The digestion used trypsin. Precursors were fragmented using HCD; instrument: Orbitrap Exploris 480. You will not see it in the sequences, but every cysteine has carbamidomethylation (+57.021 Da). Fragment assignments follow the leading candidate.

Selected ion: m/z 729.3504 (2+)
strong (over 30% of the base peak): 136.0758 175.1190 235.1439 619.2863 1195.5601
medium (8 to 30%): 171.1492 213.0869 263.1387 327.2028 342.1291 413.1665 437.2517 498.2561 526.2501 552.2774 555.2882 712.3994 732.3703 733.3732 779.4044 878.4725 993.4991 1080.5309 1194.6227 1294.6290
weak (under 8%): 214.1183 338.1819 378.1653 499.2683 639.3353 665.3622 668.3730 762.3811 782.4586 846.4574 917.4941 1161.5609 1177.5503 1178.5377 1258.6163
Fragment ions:
- 175.1190: y1
- 338.1819: y2
- 437.2517: y3
- 552.2774: y4
- 665.3622: y5
- 779.4044: y6
- 878.4725: y7
- 993.4991: y8
- 1080.5309: y9
- 1195.5601: y10
- 1294.6290: y11
- 263.1387: b2
- 378.1653: b3
- 762.3811: y6-NH3
- 1177.5503: y10-H2O
- 1178.5377: y10-NH3
- 235.1439: a2
- 214.1183: int VN
- 327.2028: int VNL
- 136.0758: imm Y
Peptide call: YVN[Deamidated]SDVNLDVYR
Confidence: very strong, 99%
Modified residues: deamidation on N3
Chemical formula: C64H96N16O23
Precursor mass error: +1.9 ppm
Measured neutral mass: 1456.686 Da